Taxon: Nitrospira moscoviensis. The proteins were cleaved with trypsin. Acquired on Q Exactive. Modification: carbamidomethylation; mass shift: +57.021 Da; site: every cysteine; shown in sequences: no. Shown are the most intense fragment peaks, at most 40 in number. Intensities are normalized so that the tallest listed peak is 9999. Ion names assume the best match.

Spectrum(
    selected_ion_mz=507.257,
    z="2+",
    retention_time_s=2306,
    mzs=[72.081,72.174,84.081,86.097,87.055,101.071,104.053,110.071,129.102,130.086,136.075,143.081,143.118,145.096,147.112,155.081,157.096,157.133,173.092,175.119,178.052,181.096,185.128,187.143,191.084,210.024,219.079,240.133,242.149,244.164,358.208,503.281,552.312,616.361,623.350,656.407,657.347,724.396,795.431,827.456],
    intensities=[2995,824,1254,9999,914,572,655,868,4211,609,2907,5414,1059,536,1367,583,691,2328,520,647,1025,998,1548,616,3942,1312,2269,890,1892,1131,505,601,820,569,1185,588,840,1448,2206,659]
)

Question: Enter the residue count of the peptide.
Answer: 9 amino acid residues.

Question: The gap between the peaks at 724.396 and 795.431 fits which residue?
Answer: The two peaks differ by 71.035; this matches alanine (A), residue mass 71.037.

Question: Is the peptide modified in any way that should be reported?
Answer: No, nothing to report.

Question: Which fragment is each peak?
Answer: 552.31 -> y4, 623.35 -> y5, 724.40 -> y6, 795.43 -> y7, 219.08 -> b2, 191.08 -> a2, 86.10 -> imm(L/I), 104.05 -> imm(M), 136.08 -> imm(Y)

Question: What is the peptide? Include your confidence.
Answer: SMATATLRY (secure)

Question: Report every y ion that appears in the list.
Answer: y4, y5, y6 and y7.